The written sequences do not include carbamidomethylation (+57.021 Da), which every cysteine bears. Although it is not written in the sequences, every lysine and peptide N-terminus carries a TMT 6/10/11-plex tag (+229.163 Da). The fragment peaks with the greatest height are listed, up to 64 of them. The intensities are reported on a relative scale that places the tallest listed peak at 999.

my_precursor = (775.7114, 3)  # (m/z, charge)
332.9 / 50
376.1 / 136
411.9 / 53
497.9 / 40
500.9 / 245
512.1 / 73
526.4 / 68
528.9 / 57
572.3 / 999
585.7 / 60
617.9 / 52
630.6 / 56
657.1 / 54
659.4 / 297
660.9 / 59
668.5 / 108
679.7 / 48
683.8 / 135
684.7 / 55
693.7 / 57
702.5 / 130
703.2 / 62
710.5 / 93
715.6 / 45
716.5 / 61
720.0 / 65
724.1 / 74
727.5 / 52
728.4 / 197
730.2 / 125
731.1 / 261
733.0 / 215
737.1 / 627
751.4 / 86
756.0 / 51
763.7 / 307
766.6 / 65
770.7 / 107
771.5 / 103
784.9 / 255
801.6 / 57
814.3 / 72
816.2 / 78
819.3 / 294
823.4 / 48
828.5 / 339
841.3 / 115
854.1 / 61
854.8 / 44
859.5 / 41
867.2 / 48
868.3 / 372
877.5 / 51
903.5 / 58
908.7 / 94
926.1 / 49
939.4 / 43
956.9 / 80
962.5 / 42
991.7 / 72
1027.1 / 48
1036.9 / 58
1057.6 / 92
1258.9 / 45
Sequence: RDYTGCSTSES[Phospho]LSPVK
Conf.: tentative
Close rivals: RDYTGCSTS[Phospho]ESLSPVK - speculative; RDYTGCS[Phospho]TSESLSPVK - speculative
These differ only in where the modification sits.
Organism: Homo sapiens | Measured neutral mass: 2324.112 Da
Interpreted peaks under the best match:
- 572.3: y3
- 868.3: b13-H2O 2+
- 828.5: b13-H3PO4 2+
- 659.4: y4
- 784.9: b12-H3PO4 2+
- 728.4: b11-H3PO4 2+
- 376.1: y1
- 841.3: y6-H3PO4
- 1057.6: y8-H3PO4
- 703.2: y11-H3PO4 2+
- 585.7: b8 2+
- 693.7: b10 2+
- 939.4: y6

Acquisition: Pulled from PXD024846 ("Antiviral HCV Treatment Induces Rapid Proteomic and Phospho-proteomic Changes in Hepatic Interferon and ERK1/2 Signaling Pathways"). The specimen is from Homo sapiens. Recorded for this sample: material: liver biopsy; clinical group: chronic hepatitis C virus infection; treatment: before and after direct-acting antiviral therapy mixed in TMT plex. The peptides were measured on Orbitrap Fusion. Low-resolution MS/MS; allow 0.5 m/z on fragment masses.